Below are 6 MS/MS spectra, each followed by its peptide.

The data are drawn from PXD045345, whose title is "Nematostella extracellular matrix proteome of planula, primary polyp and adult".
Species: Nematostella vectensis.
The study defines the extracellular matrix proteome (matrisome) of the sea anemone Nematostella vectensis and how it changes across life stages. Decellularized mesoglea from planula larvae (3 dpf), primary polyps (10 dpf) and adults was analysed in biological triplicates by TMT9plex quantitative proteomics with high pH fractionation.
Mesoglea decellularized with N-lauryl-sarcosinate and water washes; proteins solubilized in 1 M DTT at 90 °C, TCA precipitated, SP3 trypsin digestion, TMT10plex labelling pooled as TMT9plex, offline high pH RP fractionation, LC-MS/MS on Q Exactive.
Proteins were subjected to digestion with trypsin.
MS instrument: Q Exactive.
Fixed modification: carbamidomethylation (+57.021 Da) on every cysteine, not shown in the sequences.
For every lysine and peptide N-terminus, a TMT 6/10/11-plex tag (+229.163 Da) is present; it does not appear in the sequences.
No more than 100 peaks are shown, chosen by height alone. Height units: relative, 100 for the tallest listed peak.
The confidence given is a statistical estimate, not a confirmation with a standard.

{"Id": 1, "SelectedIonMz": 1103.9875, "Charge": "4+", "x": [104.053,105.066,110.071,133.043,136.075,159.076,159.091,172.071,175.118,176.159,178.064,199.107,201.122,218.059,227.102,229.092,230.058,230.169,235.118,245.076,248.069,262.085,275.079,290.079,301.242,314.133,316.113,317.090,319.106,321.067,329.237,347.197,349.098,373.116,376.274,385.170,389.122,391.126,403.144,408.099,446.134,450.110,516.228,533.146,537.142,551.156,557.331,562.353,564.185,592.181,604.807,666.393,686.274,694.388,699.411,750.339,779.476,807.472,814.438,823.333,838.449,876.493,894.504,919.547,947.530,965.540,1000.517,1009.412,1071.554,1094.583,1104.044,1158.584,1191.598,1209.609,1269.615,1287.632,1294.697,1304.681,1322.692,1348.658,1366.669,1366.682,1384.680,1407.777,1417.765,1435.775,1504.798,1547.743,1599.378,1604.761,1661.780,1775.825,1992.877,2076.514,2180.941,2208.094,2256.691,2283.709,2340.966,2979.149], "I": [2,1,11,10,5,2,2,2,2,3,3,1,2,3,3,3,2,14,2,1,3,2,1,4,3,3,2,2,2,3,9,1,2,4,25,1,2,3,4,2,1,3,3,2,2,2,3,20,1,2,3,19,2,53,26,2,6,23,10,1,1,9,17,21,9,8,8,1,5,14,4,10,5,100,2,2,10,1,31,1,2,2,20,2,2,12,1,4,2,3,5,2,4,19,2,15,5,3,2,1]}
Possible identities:
  VMPHISAEDLLSCCETCGMGCNGGYPESAWDHWK (confidence 99%)
Modified residues: only the fixed ones | Theoretical neutral mass: 4411.9293 Da
Interpreted peaks: 376.274 is y_1, 562.353 is y_2, 699.411 is y_3, 814.438 is y_4, 1000.517 is y_5, 1071.554 is y_6, 1158.584 is y_7, 1287.632 is y_8, 1384.680 is y_9, 1547.743 is y_10, 1604.761 is y_11, 1661.780 is y_12, 1775.825 is y_13, 1992.877 is y_15, 2180.941 is y_17, 2340.966 is y_18, 329.237 is b_1, 557.331 is b_3, 694.388 is b_4, 807.472 is b_5, 894.504 is b_6, 965.540 is b_7, 1094.583 is b_8, 1209.609 is b_9, 1322.692 is b_10, 1435.775 is b_11, 1269.615 is y_8-H2O, 1366.669 is y_9-H2O, 876.493 is b_6-H2O, 947.530 is b_7-H2O, 1191.598 is b_9-H2O, 1304.681 is b_10-H2O, 1417.765 is b_11-H2O, 1504.798 is b_12-H2O, 301.242 is a_1, 666.393 is a_4, 779.476 is a_5, 1294.697 is a_10, 1407.777 is a_11, 159.076 is int(SA), 172.071 is int(NG), 199.107 is int(PE-CO), 201.122 is int(IS), 218.059 is int(CG), 227.102 is int(PE), 229.092 is int(NGG), 230.058 is int(SC-H2O), 235.118 is int(PH), 245.076 is int(ED), 248.069 is int(SC), 262.085 is int(TC), 275.079 is int(CN), 290.079 is int(CE), 314.133 is int(PES), 316.113 is int(AED), 319.106 is int(TCG), 321.067 is int(CC), 349.098 is int(CGM), 373.116 is int(CET-H2O), 385.170 is int(PESA), 389.122 is int(GCNG), 391.126 is int(CET), 403.144 is int(SAED), 408.099 is int(SCC), 450.110 is int(CCE), 537.142 is int(SCCE), 551.156 is int(CCET), 686.274 is int(PESAWD), 104.053 is M immonium, 110.071 is H immonium, 133.043 is C(cam) immonium, 136.075 is Y immonium, 159.091 is W immonium, 230.169 is whole tag

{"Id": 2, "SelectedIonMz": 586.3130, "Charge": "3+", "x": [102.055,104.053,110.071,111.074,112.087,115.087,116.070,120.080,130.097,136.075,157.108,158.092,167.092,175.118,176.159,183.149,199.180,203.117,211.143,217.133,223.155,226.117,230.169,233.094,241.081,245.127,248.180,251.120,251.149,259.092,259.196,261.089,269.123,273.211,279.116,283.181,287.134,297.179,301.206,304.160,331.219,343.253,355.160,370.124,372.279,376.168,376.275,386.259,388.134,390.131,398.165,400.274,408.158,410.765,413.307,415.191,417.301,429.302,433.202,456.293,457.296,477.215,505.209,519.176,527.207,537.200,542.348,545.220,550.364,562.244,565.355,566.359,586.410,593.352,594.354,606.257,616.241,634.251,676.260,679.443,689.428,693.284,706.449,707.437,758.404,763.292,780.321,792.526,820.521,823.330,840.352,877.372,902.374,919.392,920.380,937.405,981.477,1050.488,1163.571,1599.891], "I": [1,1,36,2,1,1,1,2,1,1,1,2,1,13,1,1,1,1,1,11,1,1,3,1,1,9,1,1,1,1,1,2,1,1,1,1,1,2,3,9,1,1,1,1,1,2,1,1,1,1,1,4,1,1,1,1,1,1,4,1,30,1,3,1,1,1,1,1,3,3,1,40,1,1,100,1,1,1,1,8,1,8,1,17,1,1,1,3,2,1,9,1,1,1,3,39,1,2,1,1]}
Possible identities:
  AVGHLIPFMEEER (confidence 99%)
Modified residues: only the fixed ones | Theoretical neutral mass: 1755.9181 Da
Interpreted peaks: 175.118 is y_1, 304.160 is y_2, 433.202 is y_3, 562.244 is y_4, 693.284 is y_5, 840.352 is y_6, 937.405 is y_7, 1050.488 is y_8, 1163.571 is y_9, 301.206 is b_1, 400.274 is b_2, 457.296 is b_3, 594.354 is b_4, 707.437 is b_5, 820.521 is b_6, 410.765 is b_6++, 157.108 is y_1-H2O, 158.092 is y_1-NH3, 287.134 is y_2-NH3, 415.191 is y_3-H2O, 545.220 is y_4-NH3, 676.260 is y_5-NH3, 823.330 is y_6-NH3, 919.392 is y_7-H2O, 920.380 is y_7-NH3, 689.428 is b_5-H2O, 273.211 is a_1, 372.279 is a_2, 429.302 is a_3, 566.359 is a_4, 679.443 is a_5, 792.526 is a_6, 183.149 is int(IP-CO), 211.143 is int(IP), 217.133 is int(PF-CO), 223.155 is int(HL-CO), 233.094 is int(ME-CO), 241.081 is int(EE-H2O), 245.127 is int(PF), 251.120 is int(FM-CO), 251.149 is int(HL), 259.092 is int(EE), 261.089 is int(ME), 279.116 is int(FM), 370.124 is int(EEE-H2O), 376.168 is int(PFM), 388.134 is int(EEE), 390.131 is int(MEE), 408.158 is int(FME), 505.209 is int(PFME), 519.176 is int(MEEE), 537.200 is int(FMEE), 634.251 is int(PFMEE), 763.292 is int(PFMEEE), 102.055 is E immonium, 104.053 is M immonium, 110.071 is H immonium, 112.087 is R-NH3 immonium, 120.080 is F immonium, 230.169 is whole tag, 111.074 is H immonium M+1

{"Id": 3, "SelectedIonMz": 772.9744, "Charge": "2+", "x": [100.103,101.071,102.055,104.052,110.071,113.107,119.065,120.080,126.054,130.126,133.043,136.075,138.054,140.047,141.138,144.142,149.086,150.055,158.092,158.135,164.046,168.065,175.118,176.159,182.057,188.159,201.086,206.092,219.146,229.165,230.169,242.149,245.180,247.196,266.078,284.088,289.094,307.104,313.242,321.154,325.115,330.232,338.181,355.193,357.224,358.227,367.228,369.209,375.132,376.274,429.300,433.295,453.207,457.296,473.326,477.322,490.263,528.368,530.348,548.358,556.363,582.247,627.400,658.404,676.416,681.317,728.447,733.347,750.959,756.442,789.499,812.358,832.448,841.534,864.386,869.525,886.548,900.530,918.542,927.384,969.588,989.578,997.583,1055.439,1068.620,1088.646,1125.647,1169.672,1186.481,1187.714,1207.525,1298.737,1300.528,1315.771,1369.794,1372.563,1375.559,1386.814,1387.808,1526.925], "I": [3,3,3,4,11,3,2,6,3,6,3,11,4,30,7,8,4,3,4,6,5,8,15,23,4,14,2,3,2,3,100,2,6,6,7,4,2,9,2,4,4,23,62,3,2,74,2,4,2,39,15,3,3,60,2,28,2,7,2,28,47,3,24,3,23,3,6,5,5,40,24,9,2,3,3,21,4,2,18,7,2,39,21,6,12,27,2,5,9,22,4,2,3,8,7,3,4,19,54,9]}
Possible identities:
  QVVAELQATK (confidence 99%)
Modified residues: only the fixed ones | Theoretical neutral mass: 1543.9339 Da
Interpreted peaks: 376.274 is y_1, 477.322 is y_2, 548.358 is y_3, 676.416 is y_4, 789.499 is y_5, 918.542 is y_6, 989.578 is y_7, 1088.646 is y_8, 1187.714 is y_9, 358.227 is b_1, 457.296 is b_2, 556.363 is b_3, 627.400 is b_4, 756.442 is b_5, 869.525 is b_6, 997.583 is b_7, 1068.620 is b_8, 1169.672 is b_9, 530.348 is y_3-H2O, 658.404 is y_4-H2O, 900.530 is y_6-H2O, 330.232 is a_1, 429.300 is a_2, 528.368 is a_3, 728.447 is a_5, 841.534 is a_6, 969.588 is a_7, 201.086 is int(AE), 242.149 is int(LQ), 101.071 is Q immonium, 102.055 is E immonium, 230.169 is whole tag

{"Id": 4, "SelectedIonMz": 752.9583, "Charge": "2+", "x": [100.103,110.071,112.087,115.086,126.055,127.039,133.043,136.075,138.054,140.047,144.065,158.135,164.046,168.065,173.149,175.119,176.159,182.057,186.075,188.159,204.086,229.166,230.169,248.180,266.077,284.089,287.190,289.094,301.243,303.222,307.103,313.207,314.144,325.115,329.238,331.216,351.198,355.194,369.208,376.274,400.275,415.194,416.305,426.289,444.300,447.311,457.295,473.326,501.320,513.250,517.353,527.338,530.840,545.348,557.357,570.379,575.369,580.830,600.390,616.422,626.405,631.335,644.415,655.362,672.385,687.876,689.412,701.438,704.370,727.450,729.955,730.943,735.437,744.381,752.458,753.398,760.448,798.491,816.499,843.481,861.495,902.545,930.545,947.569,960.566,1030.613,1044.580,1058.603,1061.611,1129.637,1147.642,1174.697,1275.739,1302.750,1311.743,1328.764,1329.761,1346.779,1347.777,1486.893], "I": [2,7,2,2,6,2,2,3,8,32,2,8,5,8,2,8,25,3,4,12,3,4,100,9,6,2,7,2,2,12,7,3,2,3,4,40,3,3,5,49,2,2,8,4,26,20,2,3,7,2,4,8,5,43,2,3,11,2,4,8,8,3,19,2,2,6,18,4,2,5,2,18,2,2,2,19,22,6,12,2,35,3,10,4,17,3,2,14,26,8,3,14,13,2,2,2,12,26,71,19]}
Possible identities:
  TLTVTANQAK (confidence 99%)
Modified residues: only the fixed ones | Theoretical neutral mass: 1503.9026 Da
Interpreted peaks: 376.274 is y_1, 447.311 is y_2, 575.369 is y_3, 689.412 is y_4, 760.448 is y_5, 861.495 is y_6, 960.566 is y_7, 1061.611 is y_8, 1174.697 is y_9, 331.216 is b_1, 444.300 is b_2, 545.348 is b_3, 644.415 is b_4, 816.499 is b_6, 930.545 is b_7, 1058.603 is b_8, 1129.637 is b_9, 557.357 is y_3-H2O, 672.385 is y_4-NH3, 843.481 is y_6-H2O, 1044.580 is y_8-NH3, 426.289 is b_2-H2O, 527.338 is b_3-H2O, 626.405 is b_4-H2O, 727.450 is b_5-H2O, 798.491 is b_6-H2O, 303.222 is a_1, 416.305 is a_2, 517.353 is a_3, 616.422 is a_4, 902.545 is a_7, 1030.613 is a_8, 314.144 is int(ANQ), 415.194 is int(TANQ), 230.169 is whole tag

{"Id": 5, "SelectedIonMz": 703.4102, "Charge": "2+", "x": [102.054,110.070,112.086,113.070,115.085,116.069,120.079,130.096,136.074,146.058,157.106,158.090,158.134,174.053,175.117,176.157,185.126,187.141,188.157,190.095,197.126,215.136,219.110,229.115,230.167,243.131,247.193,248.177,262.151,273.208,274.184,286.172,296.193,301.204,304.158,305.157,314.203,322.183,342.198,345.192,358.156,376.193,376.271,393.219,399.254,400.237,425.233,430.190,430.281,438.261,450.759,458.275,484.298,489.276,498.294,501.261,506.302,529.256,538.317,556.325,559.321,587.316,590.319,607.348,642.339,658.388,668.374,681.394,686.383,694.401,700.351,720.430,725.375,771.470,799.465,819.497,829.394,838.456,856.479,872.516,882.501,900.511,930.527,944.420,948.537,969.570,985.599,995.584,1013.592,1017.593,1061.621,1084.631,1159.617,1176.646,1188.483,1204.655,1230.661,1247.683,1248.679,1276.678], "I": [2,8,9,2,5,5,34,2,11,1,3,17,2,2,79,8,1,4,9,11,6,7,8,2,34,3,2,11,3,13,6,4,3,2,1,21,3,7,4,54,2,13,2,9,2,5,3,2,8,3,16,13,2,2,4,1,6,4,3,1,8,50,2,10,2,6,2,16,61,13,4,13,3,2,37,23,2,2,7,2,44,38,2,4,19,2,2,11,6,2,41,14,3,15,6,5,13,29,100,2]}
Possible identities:
  DLEVITIAFR (confidence 99%)
Modified residues: only the fixed ones | Theoretical neutral mass: 1404.8180 Da
Interpreted peaks: 175.117 is y_1, 322.183 is y_2, 393.219 is y_3, 506.302 is y_4, 607.348 is y_5, 720.430 is y_6, 819.497 is y_7, 948.537 is y_8, 1061.621 is y_9, 345.192 is b_1, 458.275 is b_2, 587.316 is b_3, 686.383 is b_4, 799.465 is b_5, 900.511 is b_6, 1013.592 is b_7, 1084.631 is b_8, 157.106 is y_1-H2O, 158.090 is y_1-NH3, 305.157 is y_2-NH3, 376.193 is y_3-NH3, 489.276 is y_4-NH3, 590.319 is y_5-NH3, 930.527 is y_8-H2O, 668.374 is b_4-H2O, 882.501 is b_6-H2O, 995.584 is b_7-H2O, 430.281 is a_2, 559.321 is a_3, 658.388 is a_4, 771.470 is a_5, 872.516 is a_6, 985.599 is a_7, 694.401 is prec-H2O++, 185.126 is int(IA), 187.141 is int(IT-CO), 197.126 is int(IT-H2O), 215.136 is int(IT), 219.110 is int(AF), 229.115 is int(EV), 243.131 is int(LE), 286.172 is int(TIA), 296.193 is int(VIT-H2O), 314.203 is int(VIT), 342.198 is int(LEV), 399.254 is int(ITIA), 102.054 is E immonium, 112.086 is R-NH3 immonium, 120.079 is F immonium, 230.167 is whole tag

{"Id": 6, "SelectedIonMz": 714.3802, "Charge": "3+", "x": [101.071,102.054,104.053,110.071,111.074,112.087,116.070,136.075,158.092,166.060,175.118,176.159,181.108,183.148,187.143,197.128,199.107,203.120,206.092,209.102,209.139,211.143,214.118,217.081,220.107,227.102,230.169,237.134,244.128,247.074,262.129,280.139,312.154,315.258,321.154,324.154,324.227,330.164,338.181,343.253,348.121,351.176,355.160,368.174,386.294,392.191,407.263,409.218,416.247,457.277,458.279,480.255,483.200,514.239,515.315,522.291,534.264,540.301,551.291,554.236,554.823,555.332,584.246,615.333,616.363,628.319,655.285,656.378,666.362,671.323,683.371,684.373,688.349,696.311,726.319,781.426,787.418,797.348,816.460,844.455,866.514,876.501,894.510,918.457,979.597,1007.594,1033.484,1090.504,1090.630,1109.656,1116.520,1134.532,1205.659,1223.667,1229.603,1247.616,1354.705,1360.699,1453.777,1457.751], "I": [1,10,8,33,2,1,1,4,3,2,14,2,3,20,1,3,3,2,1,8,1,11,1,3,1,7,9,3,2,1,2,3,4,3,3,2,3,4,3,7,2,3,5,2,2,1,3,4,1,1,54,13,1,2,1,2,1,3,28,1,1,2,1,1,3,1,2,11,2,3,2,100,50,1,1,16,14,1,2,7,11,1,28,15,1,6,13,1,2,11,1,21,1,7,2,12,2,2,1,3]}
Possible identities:
  LDPEPILTDMVHAAAYR (confidence 99%)
Modified residues: only the fixed ones | Theoretical neutral mass: 2140.1190 Da
Interpreted peaks: 175.118 is y_1, 338.181 is y_2, 409.218 is y_3, 480.255 is y_4, 551.291 is y_5, 688.349 is y_6, 787.418 is y_7, 918.457 is y_8, 1033.484 is y_9, 1134.532 is y_10, 1247.616 is y_11, 1360.699 is y_12, 1457.751 is y_13, 343.253 is b_1, 458.279 is b_2, 555.332 is b_3, 684.373 is b_4, 781.426 is b_5, 894.510 is b_6, 1007.594 is b_7, 1223.667 is b_9, 1354.705 is b_10, 1453.777 is b_11, 158.092 is y_1-NH3, 321.154 is y_2-NH3, 392.191 is y_3-NH3, 534.264 is y_5-NH3, 671.323 is y_6-NH3, 1116.520 is y_10-H2O, 1229.603 is y_11-H2O, 666.362 is b_4-H2O, 876.501 is b_6-H2O, 1090.630 is b_8-H2O, 1205.659 is b_9-H2O, 315.258 is a_1, 656.378 is a_4, 866.514 is a_6, 979.597 is a_7, 181.108 is int(HA-CO), 183.148 is int(PI-CO), 199.107 is int(PE-CO), 209.102 is int(HA), 209.139 is int(VH-CO), 211.143 is int(PI), 214.118 is int(AAA), 217.081 is int(TD), 227.102 is int(PE), 237.134 is int(VH), 247.074 is int(DM), 280.139 is int(HAA), 312.154 is int(LTD-H2O), 324.154 is int(PEP), 324.227 is int(PIL), 330.164 is int(LTD), 348.121 is int(TDM), 351.176 is int(HAAA), 368.174 is int(MVH), 483.200 is int(DMVH), 540.301 is int(PILTD), 102.054 is E immonium, 104.053 is M immonium, 110.071 is H immonium, 112.087 is R-NH3 immonium, 136.075 is Y immonium, 230.169 is whole tag, 111.074 is H immonium M+1